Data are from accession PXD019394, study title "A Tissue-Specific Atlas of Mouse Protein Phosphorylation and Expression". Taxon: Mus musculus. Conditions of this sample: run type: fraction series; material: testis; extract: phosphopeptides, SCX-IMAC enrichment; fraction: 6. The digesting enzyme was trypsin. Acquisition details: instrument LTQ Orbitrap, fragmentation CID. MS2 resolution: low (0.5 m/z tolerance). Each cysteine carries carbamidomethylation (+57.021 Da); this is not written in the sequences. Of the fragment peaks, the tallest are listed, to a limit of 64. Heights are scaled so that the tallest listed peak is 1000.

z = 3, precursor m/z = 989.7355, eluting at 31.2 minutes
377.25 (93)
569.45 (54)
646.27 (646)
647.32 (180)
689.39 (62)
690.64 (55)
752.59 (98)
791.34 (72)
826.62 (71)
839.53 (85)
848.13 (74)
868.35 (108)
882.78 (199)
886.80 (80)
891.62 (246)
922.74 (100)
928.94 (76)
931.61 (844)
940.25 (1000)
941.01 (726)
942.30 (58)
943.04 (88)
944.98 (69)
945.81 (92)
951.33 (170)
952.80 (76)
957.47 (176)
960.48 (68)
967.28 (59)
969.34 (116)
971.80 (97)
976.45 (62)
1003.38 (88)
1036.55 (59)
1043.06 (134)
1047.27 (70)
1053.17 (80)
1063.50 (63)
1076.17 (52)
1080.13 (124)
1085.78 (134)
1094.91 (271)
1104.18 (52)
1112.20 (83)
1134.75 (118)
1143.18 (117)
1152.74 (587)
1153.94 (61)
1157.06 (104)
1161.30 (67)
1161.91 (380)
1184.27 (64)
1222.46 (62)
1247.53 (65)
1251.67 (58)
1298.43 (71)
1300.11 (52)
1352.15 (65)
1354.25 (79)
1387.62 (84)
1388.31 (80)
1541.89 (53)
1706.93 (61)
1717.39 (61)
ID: DDS(ph)GAEDNVDTHQQQAENSTVPTADSR (85%)
Explained intensity: 27%
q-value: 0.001
Protein match: RING finger and SPRY domain-containing protein 1 (Rspry1, Q8BVR6)
Protein's organism: Mus musculus
Measured neutral mass: 2966.185 Da
Order taken from the database: D1-E6, D7-Q13, Q14-T20, P22-A24, D25-R27
Matched peaks:
ion	m/z
y3	377.25
y6	646.27
y14++	752.59
y21++	1157.06
b20++	1112.20
b21++	1161.91
b18-H3PO4++	969.34
b21-H2O++	1152.74
b23-H2O++	1251.67
b26-H2O++	1388.31
p-H3PO4+++	957.47
y6 13C	647.32